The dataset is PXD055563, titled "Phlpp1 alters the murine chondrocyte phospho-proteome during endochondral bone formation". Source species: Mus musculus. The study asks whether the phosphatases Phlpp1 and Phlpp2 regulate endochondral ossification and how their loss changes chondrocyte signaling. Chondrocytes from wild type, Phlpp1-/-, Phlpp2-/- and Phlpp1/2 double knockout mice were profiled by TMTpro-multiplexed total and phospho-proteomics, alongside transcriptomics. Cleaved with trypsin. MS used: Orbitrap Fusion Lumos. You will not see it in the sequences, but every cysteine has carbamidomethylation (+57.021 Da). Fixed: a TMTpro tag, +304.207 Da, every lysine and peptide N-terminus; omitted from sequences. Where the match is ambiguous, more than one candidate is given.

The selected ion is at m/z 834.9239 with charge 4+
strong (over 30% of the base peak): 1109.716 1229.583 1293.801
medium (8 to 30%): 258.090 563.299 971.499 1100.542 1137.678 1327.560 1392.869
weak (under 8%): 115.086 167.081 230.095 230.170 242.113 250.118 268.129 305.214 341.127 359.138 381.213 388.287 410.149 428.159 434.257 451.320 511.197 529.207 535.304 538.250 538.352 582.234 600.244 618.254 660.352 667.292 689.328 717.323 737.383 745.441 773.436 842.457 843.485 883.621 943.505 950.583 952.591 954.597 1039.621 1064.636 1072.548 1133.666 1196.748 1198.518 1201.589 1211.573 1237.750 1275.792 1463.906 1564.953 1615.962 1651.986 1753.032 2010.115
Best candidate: EEPLS[Phospho]EEEPCTSTAVPSPEKK [0.99]
Modifications: phosphorylation on S5
Monoisotopic mass: 3335.6666 Da
Error: -0.0 ppm
Backbone bonds with an ion: 16 of 20
Measured neutral mass: 3335.666 Da
Peak assignments: 451.320 y1; 883.621 y2; 1109.716 y4; 1196.748 y5; 1293.801 y6; 1392.869 y7; 1463.906 y8; 1564.953 y9; 1651.986 y10; 1753.032 y11; 2010.115 y13; 434.257 b1; 563.299 b2; 660.352 b3; 773.436 b4; 1198.518 b7; 1327.560 b8; 1275.792 y6-H2O; 842.457 b5-H3PO4; 971.499 b6-H3PO4; 1100.542 b7-H3PO4; 1229.583 b8-H3PO4; 535.304 a2; 745.441 a4; 230.095 int. PC-CO; 258.090 int. PC; 341.127 int. PCT-H2O; 359.138 int. PCT; 381.213 int. VPSP; 618.254 int. PCTSTA; 843.485 int. PSPEK; 305.214 tag ion